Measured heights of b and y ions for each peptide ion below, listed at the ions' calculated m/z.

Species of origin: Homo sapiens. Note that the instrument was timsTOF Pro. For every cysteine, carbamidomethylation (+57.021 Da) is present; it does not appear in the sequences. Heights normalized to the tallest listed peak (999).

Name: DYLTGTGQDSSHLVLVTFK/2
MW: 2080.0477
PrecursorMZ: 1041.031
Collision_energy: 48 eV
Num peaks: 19
279.098 444 b(2)
294.181 767 y(2)
392.182 454 b(3)
395.229 858 y(3)
493.229 636 b(4)
494.297 686 y(4)
550.251 525 b(5)
607.381 999 y(5)
651.298 666 b(6)
706.450 666 y(6)
708.320 525 b(7)
951.405 272 b(9)
956.593 414 y(8)
1043.625 212 y(9)
1130.657 525 y(10)
1245.684 131 y(11)
1262.528 343 b(12)
1430.764 333 y(13)
1588.833 111 y(15)

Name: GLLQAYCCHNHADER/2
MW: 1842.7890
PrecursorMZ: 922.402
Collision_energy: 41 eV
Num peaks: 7
419.188 648 y(3)
490.226 999 y(4)
741.327 607 y(6)
878.386 648 y(7)
1038.417 932 y(8)
1103.476 283 b(9)
1432.548 135 y(11)

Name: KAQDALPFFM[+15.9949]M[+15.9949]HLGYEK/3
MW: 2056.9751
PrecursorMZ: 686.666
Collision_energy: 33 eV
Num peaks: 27
276.155 109 y(2)
328.198 414 b(3)
373.695 352 y(6)²⁺
439.219 480 y(3)
443.225 271 b(4)
496.240 428 y(4)
509.771 423 b(9)²⁺
514.262 257 b(5)
520.731 100 y(8)²⁺
583.289 233 b(10)²⁺
594.265 409 y(9)²⁺
609.324 776 y(5)
627.346 999 b(6)
716.325 357 y(11)²⁺
724.399 48 b(7)
746.383 195 y(6)
810.389 52 b(14)²⁺
865.899 114 y(14)²⁺
871.467 409 b(8)
891.921 271 b(15)²⁺
893.419 319 y(7)
956.442 105 b(16)²⁺
965.447 257 y(16)²⁺
1018.536 119 b(9)
1040.454 333 y(8)
1187.522 52 y(9)
1431.644 228 y(11)

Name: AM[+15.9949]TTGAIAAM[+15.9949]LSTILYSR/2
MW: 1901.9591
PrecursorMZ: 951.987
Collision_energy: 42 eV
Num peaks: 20
262.151 386 y(2)
320.127 596 b(3)
421.175 710 b(4)
425.214 210 y(3)
478.197 280 b(5)
538.298 999 y(4)
549.234 596 b(6)
651.382 859 y(5)
662.318 587 b(7)
733.355 543 b(8)
752.430 202 y(6)
804.392 447 b(9)
839.462 342 y(7)
951.427 210 b(10)
952.546 96 y(8)
1064.511 324 b(11)
1099.582 307 y(9)
1170.619 386 y(10)
1241.656 675 y(11)
1354.740 96 y(12)

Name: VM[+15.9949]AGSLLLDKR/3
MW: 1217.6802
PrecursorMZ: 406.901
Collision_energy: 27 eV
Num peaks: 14
247.111 258 b(2)
303.214 999 y(2)
322.708 400 y(5)²⁺
375.170 228 b(4)
379.250 418 y(6)²⁺
418.241 284 y(3)
462.202 138 b(5)
486.795 452 y(9)²⁺
531.325 435 y(4)
644.409 134 y(5)
757.493 431 y(6)
844.525 280 y(7)
901.547 357 y(8)
972.584 254 y(9)

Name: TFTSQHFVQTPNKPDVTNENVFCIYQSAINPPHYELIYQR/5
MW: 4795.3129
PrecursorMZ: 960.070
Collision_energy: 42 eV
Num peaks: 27
249.123 921 b(2)
350.171 786 b(3)
466.241 398 y(3)
561.291 621 y(8)²⁺
579.325 427 y(4)
589.285 281 b(10)²⁺
637.812 970 b(11)²⁺
658.343 699 y(10)²⁺
692.409 572 y(5)
715.365 999 y(11)²⁺
771.907 495 y(12)²⁺
821.452 213 y(6)
850.941 223 y(14)²⁺
914.971 543 y(15)²⁺
964.979 369 b(17)²⁺
984.515 359 y(7)
996.502 757 y(16)²⁺
1053.044 553 y(17)²⁺
1133.060 446 y(18)²⁺
1143.543 601 b(20)²⁺
1177.564 320 b(10)
1193.077 456 b(21)²⁺
1206.594 495 y(19)²⁺
1266.611 359 b(22)²⁺
1315.679 301 y(10)
1403.169 223 b(24)²⁺
1429.722 592 y(11)

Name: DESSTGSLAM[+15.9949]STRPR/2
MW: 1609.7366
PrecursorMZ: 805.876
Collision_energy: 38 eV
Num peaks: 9
419.141 649 b(4)
529.320 982 y(4)
577.210 882 b(6)
616.353 733 y(5)
763.388 999 y(6)
777.326 166 b(8)
1034.541 433 y(9)
1091.563 383 y(10)
1339.579 599 b(13)